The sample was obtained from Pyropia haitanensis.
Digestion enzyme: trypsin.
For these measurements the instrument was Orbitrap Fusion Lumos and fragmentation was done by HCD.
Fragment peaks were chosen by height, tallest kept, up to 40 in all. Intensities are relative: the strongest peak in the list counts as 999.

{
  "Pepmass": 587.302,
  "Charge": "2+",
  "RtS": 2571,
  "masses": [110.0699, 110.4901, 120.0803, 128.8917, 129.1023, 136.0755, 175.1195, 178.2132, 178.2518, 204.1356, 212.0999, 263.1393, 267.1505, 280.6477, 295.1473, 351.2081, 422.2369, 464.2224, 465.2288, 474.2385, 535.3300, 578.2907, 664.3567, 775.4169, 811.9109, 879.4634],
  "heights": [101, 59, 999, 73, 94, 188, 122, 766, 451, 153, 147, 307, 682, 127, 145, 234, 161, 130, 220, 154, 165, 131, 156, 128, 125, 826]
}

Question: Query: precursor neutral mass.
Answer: Taking the proton mass 1.00728 off the m/z and then multiplying by 2 gives 1172.589 Da.

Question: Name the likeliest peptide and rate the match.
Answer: FFSQELAFGK
P(correct): 99%

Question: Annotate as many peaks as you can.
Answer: 204.14 (y2), 351.21 (y3), 422.24 (y4), 535.33 (y5), 664.36 (y6), 879.46 (y8), 295.15 (b2), 129.10 (y1-H2O), 775.42 (y7-NH3), 267.15 (a2), 578.29 (p-H2O++), 120.08 (imm(F))

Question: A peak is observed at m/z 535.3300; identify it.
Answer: m/z 535.3300: y5, the last 5 residues (LAFGK), charge 1+.

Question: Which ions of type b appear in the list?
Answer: b2.

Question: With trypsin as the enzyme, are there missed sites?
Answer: No site was missed.